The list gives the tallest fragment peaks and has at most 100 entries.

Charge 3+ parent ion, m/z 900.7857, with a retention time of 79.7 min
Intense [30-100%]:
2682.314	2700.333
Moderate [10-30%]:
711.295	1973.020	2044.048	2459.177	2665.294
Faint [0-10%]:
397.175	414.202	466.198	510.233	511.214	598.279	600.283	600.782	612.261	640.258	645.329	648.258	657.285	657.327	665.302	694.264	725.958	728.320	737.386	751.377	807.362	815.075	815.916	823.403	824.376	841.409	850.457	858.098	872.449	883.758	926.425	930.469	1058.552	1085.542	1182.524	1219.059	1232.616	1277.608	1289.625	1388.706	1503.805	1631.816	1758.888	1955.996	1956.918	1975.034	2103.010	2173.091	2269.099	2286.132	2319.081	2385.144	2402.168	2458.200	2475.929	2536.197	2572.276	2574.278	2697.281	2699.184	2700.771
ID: QLGDNEAITQEIVGC[Propionamide]AHLENYALK
Conf.: 99%
Error: +4.7 ppm
Bond coverage: 17 of 23
Observed mass: 2699.335 Da
Assignments:
- y6, 737.386
- y7 +L, 850.457
- y9 +AH, 1058.552
- y10 +C[Propionamide], 1232.616
- y11 +G, 1289.625
- y11++, 645.329
- y12 +V, 1388.706
- y14++ +EI, 815.916
- y15 +Q, 1758.888
- y16++ +T, 930.469
- y17 +I, 1973.020
- y18 +A, 2044.048
- y19 +E, 2173.091
- y21 +DN, 2402.168
- y22 +G, 2459.177
- y23 +L, 2572.276
- y23+++, 858.098
- b4, 414.202
- b6 +NE, 657.285
- b7 +A, 728.320
- b8 +I, 841.409
- b23++, 1277.608
- y17-NH3, 1955.996
- y20-H2O, 2269.099
- y21-NH3, 2385.144
- b4-NH3, 397.175
- b5-H2O, 510.233
- b5-NH3, 511.214
- b6-NH3, 640.258
- b7-NH3, 711.295
- b8-H2O, 823.403
- b8-NH3, 824.376
- b11-NH3, 1182.524
- b23-H2O, 2536.197
- p, 2700.333

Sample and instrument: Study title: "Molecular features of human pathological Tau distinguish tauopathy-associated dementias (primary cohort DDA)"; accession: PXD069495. This one is from Homo sapiens. Conditions of this sample: material: cerebral cortex; clinical group: chronic traumatic encephalopathy; extract: sarkosyl-insoluble fraction. Peptides were produced with trypsin as the protease. Note that the instrument was timsTOF Pro.